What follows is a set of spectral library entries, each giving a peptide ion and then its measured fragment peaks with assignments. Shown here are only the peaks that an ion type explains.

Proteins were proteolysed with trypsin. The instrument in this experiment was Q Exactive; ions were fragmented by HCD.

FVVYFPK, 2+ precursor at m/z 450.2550
Masse 70.0657 Int. 14 P immonium | Masse 72.0813 Int. 34 V immonium | Masse 84.0811 Int. 6 K-17 immonium
Masse 101.1073 Int. 1 K immonium | Masse 120.0808 Int. 100 F immonium | Masse 129.1022 Int. 9 y1-18
Masse 130.0862 Int. 3 y1-17 | Masse 136.0755 Int. 15 Y immonium | Masse 147.1122 Int. 8 y1
Masse 171.1485 Int. 1 internal VV-28 | Masse 199.1436 Int. 1 internal VV | Masse 219.1488 Int. 68 a2
Masse 226.1547 Int. 8 y2-18 | Masse 235.1428 Int. 5 internal VY-28 | Masse 244.1651 Int. 60 y2
Masse 247.1439 Int. 15 b2 | Masse 263.1389 Int. 8 internal VY | Masse 373.2213 Int. 2 y3-18
Masse 391.2343 Int. 14 y3 | Masse 410.2037 Int. 1 internal VYF | Masse 554.2951 Int. 5 y4
Masse 653.3651 Int. 8 y5
Confidence in the match: 0.99

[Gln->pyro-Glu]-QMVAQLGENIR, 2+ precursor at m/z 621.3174
Masse 86.0970 Int. 60 L/I immonium | Masse 87.0559 Int. 3 N immonium | Masse 101.0713 Int. 14 Q immonium
Masse 102.0552 Int. 6 E immonium | Masse 104.0534 Int. 4 M immonium | Masse 175.1190 Int. 29 y1
Masse 187.0714 Int. 4 internal GE | Masse 200.1031 Int. 27 internal AQ | Masse 200.1407 Int. 3 internal NI-28
Masse 214.1553 Int. 3 internal QL-28 | Masse 228.1337 Int. 4 internal NI | Masse 242.1493 Int. 4 internal QL
Masse 243.0795 Int. 3 b2 | Masse 288.2031 Int. 7 y2 | Masse 299.1715 Int. 16 internal VAQ
Masse 314.1530 Int. 24 a3 | Masse 342.1480 Int. 77 b3 | Masse 402.2459 Int. 16 y3
Masse 406.2250 Int. 8 y7-18(2+) | Masse 413.1847 Int. 38 b4 | Masse 430.2117 Int. 8 internal MVAQ
Masse 531.2911 Int. 9 y4 | Masse 541.2430 Int. 10 b5 | Masse 571.2833 Int. 4 y5-17
Masse 588.3103 Int. 100 y5 | Masse 654.3273 Int. 6 b6 | Masse 701.3942 Int. 77 y6
Masse 812.4272 Int. 13 y7-17 | Masse 829.4535 Int. 26 y7 | Masse 900.4890 Int. 19 y8
Confidence in the match: 0.99

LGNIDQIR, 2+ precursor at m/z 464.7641
Masse 84.0448 Int. 8 Q-17 immonium | Masse 86.0969 Int. 100 L/I immonium | Masse 87.0558 Int. 10 N immonium
Masse 88.0397 Int. 4 D immonium | Masse 101.0712 Int. 6 Q immonium | Masse 143.1183 Int. 9 a2
Masse 158.0921 Int. 4 y1-17 | Masse 171.1128 Int. 11 b2 | Masse 175.1189 Int. 23 y1
Masse 285.1577 Int. 8 b3 | Masse 288.2025 Int. 5 y2 | Masse 416.2627 Int. 8 y3
Masse 514.2597 Int. 2 y4-17 | Masse 531.2856 Int. 13 y4
Confidence in the match: 0.99

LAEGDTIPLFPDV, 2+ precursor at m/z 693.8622
Masse 102.0549 Int. 2 E immonium | Masse 120.0805 Int. 21 F immonium | Masse 157.1330 Int. 5 a2
Masse 183.1486 Int. 8 internal IP-28 | Masse 185.0915 Int. 11 internal PD-28 | Masse 185.1275 Int. 7 b2
Masse 187.1432 Int. 2 internal TI-28 | Masse 197.1281 Int. 2 internal TI-18 | Masse 201.0866 Int. 4 internal AE
Masse 211.1434 Int. 20 internal IP | Masse 213.0862 Int. 49 internal PD | Masse 215.1378 Int. 4 internal TI
Masse 217.1327 Int. 3 internal FP-28 | Masse 233.1120 Int. 10 y2 | Masse 245.1288 Int. 3 internal FP
Masse 302.0975 Int. 3 internal EGD | Masse 312.1534 Int. 5 y3-18 | Masse 314.1695 Int. 3 b3
Masse 330.1646 Int. 100 y3 | Masse 358.2110 Int. 17 internal PLF | Masse 360.1543 Int. 4 internal FPD
Masse 373.1335 Int. 6 internal AEGD | Masse 471.2949 Int. 4 internal IPLF | Masse 477.2327 Int. 14 y4
Masse 486.2176 Int. 4 b5 | Masse 569.2535 Int. 8 b6-18 | Masse 570.2884 Int. 3 internal PLFPD
Masse 587.2654 Int. 7 b6 | Masse 682.3374 Int. 5 b7-18 | Masse 687.3687 Int. 11 y6
Masse 700.3497 Int. 6 b7 | Masse 779.3885 Int. 2 b8-18 | Masse 797.4073 Int. 2 b8
Masse 892.4745 Int. 2 b9-18 | Masse 910.4863 Int. 2 b9
Confidence in the match: 0.99

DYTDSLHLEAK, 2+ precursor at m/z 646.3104
Masse 102.0551 Int. 4 E immonium | Masse 110.0715 Int. 7 H immonium | Masse 129.1023 Int. 19 y1-18
Masse 130.0864 Int. 7 y1-17 | Masse 136.0756 Int. 24 Y immonium | Masse 147.1126 Int. 12 y1
Masse 189.0872 Int. 3 internal TD-28 | Masse 199.0710 Int. 3 internal TD-18 | Masse 200.1391 Int. 4 y2-18
Masse 201.1234 Int. 8 y2-17 | Masse 217.0818 Int. 6 internal TD | Masse 218.1499 Int. 17 y2
Masse 251.1023 Int. 100 a2 | Masse 251.1481 Int. 3 internal LH | Masse 279.0973 Int. 16 b2
Masse 329.1815 Int. 6 y3-18 | Masse 347.1925 Int. 5 y3 | Masse 362.1353 Int. 3 b3-18
Masse 380.1459 Int. 4 b3 | Masse 380.1926 Int. 3 internal HLE | Masse 460.2768 Int. 10 y4
Masse 498.2594 Int. 2 y9-18(2+) | Masse 507.2667 Int. 7 y9(2+) | Masse 580.3096 Int. 3 y5-17
Masse 597.3350 Int. 11 y5 | Masse 710.4204 Int. 4 y6 | Masse 797.4559 Int. 11 y7
Masse 912.4769 Int. 13 y8 | Masse 1013.5242 Int. 17 y9
Confidence in the match: 0.99